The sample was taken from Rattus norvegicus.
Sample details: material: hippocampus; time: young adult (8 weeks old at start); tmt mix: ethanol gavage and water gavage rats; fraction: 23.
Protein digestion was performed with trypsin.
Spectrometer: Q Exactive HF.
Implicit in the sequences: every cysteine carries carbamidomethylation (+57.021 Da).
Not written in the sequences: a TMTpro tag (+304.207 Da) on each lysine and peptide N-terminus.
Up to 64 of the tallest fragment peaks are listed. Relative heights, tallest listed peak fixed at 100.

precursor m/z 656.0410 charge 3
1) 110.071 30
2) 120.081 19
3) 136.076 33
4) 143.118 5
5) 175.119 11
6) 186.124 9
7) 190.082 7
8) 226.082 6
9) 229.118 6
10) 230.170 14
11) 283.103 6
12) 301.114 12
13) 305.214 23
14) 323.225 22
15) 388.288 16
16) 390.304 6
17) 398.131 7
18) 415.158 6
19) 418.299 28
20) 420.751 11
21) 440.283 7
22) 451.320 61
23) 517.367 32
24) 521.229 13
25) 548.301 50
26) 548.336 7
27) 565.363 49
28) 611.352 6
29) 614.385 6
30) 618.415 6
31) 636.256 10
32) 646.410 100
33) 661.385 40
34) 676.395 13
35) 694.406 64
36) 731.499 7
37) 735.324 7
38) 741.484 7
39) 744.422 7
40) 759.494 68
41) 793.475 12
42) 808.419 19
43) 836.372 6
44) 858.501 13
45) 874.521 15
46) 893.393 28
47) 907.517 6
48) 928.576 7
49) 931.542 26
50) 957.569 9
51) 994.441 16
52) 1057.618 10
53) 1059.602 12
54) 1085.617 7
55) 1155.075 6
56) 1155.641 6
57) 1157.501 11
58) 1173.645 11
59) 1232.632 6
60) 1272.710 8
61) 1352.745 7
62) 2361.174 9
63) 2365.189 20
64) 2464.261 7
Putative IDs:
#1 LVEIN[+0.9840]GQNVENK 99%
Elemental formula: C73[13C]14H146N18[15N]4O28
Theoretical neutral mass: 1965.1028 Da
Mass error: -0.8 ppm
Bonds covered: 11 of 11
Species: Rattus norvegicus
Stretches of unproven order: none
Peak labels:
| m/z | ion |
|---|---|
| 229.118 | internal VE |
| 301.114 | internal N[+0.9840]GQ |
| 305.214 | tag ion |
| 390.304 | a1 |
| 415.158 | internal N[+0.9840]GQN |
| 418.299 | b1 |
| 451.320 | y1 |
| 517.367 | b2 |
| 548.336 | y2-NH3 |
| 565.363 | y2 |
| 618.415 | a3 |
| 646.410 | b3 |
| 676.395 | y3-H2O |
| 694.406 | y3 |
| 731.499 | a4 |
| 741.484 | b4-H2O |
| 759.494 | b4 |
| 793.475 | y4 |
| 874.521 | b5 |
| 907.517 | y5 |
| 931.542 | b6 |
| 1059.602 | b7 |
| 1155.641 | b8-H2O |
| 1173.645 | b8 |
| 1272.710 | b9 |